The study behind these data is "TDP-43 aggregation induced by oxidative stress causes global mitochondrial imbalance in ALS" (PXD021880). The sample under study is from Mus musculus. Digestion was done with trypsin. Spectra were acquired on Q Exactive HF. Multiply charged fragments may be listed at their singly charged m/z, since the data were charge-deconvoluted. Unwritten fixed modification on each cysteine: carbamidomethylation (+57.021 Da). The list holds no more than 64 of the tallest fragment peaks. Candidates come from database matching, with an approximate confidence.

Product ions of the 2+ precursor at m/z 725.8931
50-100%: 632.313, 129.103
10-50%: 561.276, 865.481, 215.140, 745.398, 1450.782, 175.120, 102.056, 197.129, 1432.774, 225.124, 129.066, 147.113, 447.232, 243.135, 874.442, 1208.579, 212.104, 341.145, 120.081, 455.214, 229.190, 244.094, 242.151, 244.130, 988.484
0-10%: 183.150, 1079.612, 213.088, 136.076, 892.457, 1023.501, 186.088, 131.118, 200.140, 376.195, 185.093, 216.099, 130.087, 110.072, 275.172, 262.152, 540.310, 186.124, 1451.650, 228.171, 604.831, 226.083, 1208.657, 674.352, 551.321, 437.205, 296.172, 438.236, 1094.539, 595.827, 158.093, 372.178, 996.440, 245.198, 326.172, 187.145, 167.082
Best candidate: ELETLGKELYGAK - very high
Modifications: none
Chemical formula: C65H107N15O22
Calculated monoisotopic mass: 1449.7715 Da
Share of listed intensity explained: 38%
Bond coverage: 7 of 12
Measured neutral mass: 1449.772 Da
Order not shown by the fragments: E1-L2, T4-L5, G6-E8, G11-A12
Peak annotations: 102.056 is a1, 129.103 is y1-18, 130.087 is y1-17, 136.076 is Y immonium, 147.113 is y1, 200.140 is y2-18, 215.140 is a2, 225.124 is b2-18, 243.135 is b2, 275.172 is y3, 372.178 is b3, 438.236 is y4, 455.214 is b4-18, 540.310 is y10(2+), 551.321 is y5, 595.827 is y11-18(2+), 604.831 is y11(2+), 865.481 is y8, 1079.612 is y10, 1208.657 is y11, 1450.782 is prec